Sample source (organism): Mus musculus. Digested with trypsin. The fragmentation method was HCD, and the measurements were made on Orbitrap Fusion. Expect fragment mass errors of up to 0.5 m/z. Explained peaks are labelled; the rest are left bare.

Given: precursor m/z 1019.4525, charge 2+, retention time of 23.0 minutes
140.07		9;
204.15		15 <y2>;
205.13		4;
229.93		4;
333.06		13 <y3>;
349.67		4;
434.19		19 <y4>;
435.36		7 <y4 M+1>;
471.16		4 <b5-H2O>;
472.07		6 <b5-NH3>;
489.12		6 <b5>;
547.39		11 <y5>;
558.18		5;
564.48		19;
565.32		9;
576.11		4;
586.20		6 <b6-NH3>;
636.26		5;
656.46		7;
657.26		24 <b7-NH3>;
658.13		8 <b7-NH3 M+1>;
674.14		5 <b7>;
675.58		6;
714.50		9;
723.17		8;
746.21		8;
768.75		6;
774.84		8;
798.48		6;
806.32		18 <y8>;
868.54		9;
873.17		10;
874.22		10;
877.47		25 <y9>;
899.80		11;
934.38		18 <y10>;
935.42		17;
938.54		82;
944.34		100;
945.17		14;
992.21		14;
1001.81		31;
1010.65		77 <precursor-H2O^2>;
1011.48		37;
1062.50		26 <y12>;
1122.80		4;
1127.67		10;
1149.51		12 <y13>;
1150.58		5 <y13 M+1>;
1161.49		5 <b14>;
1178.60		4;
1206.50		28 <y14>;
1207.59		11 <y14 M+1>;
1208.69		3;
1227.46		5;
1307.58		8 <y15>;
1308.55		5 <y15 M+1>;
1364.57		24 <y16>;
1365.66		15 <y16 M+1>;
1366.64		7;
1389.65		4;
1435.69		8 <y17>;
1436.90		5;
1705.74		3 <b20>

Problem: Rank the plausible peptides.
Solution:
1. QTGSDNAGTGSGAGAGSDITEGK [very high, 99%]